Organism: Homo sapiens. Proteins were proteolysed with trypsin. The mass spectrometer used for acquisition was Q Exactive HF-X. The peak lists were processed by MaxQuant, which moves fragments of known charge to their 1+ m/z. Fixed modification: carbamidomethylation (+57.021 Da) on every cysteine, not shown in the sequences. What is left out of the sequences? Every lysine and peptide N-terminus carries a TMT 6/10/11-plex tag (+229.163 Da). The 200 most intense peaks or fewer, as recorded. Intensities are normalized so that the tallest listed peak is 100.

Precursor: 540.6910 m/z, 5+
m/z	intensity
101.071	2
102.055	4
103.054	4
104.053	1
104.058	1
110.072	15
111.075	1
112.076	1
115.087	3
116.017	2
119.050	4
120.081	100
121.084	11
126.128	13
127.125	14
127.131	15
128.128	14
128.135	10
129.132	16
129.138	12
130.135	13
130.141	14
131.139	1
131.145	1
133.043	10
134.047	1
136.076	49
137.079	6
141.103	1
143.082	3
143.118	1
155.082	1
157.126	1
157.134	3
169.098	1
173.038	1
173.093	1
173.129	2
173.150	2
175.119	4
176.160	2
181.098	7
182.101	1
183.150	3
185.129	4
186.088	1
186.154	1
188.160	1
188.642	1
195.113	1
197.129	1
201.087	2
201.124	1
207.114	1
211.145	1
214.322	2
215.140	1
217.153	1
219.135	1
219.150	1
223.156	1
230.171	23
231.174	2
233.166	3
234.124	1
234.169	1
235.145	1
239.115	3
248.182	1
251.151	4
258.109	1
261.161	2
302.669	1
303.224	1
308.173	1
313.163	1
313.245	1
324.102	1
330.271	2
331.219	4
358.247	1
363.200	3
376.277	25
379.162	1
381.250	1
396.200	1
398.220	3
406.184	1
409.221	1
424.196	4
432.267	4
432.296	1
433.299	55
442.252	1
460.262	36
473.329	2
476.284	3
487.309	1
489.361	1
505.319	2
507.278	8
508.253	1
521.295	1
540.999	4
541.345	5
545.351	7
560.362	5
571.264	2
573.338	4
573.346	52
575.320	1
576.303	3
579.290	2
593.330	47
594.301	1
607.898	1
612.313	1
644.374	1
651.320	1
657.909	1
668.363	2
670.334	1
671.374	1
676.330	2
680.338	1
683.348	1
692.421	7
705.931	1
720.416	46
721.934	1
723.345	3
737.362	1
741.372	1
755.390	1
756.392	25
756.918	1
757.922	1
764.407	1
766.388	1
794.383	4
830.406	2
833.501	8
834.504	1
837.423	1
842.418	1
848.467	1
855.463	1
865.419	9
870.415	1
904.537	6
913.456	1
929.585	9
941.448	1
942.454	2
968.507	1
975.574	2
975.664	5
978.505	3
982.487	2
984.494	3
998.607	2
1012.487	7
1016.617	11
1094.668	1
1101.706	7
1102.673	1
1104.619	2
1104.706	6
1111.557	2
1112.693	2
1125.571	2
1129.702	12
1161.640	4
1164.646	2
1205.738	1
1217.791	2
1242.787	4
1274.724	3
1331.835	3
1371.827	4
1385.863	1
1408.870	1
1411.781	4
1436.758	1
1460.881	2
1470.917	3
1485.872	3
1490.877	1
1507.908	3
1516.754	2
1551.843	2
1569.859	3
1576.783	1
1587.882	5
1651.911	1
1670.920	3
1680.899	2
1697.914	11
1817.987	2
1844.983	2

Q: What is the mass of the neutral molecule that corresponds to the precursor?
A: That works out to 2698.419 Da: (m/z − 1.00728) × 5.

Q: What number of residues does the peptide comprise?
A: Residue count: 20.

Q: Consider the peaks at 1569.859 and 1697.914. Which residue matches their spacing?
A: Measured gap 128.055 versus residue mass 128.059: a match to glutamine (Q).

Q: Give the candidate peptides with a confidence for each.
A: TELFIAAEGIHTGQFVYCGK, firm, 99%

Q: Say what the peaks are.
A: 376.28: y1; 188.64: y1++; 433.30: y2; 217.15: y2++; 593.33: y3; 756.39: y4; 855.46: y5; 331.22: b1; 460.26: b2; 573.35: b3; 720.42: b4; 833.50: b5; 904.54: b6; 975.57: b7; 1104.62: b8; 1161.64: b9; 1274.72: b10; 1411.78: b11; 756.92: b12++; 1569.86: b13; 1697.91: b14; 1844.98: b15; 575.32: y3-H2O; 576.30: y3-NH3; 442.25: b2-H2O; 1551.84: b13-H2O; 1680.90: b14-NH3; 1125.57: b18-NH3++; 303.22: a1; 432.27: a2; 545.35: a3; 692.42: a4; 115.09: int. AA-CO; 143.08: int. AA; 157.13: int. IA-CO; 173.09: int. AE-CO; 185.13: int. IA; 186.09: int. GQ; 201.09: int. AE; 223.16: int. IH-CO; 233.17: int. LF-CO; 239.12: int. HT; 251.15: int. IH; 258.11: int. AEG; 261.16: int. LF; 308.17: int. GIH; 324.10: int. YC; 409.22: int. GIHT; 424.20: int. HTGQ; 101.07: imm(Q); 102.06: imm(E); 110.07: imm(H); 120.08: imm(F); 133.04: imm(C(cam)); 136.08: imm(Y); 230.17: whole tag; 126.13: tag reporter; 127.13: tag reporter; 127.13: tag reporter; 128.13: tag reporter; 128.14: tag reporter; 129.13: tag reporter; 129.14: tag reporter; 130.14: tag reporter; 130.14: tag reporter; 131.14: tag reporter; 131.15: tag reporter; 111.08: imm(H) iso1; 121.08: imm(F) iso1; 134.05: imm(C(cam)) iso1; 137.08: imm(Y) iso1; 231.17: whole tag iso1; 234.17: int. LF-CO iso1; 834.50: b5 iso1

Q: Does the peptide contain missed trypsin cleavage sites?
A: None present.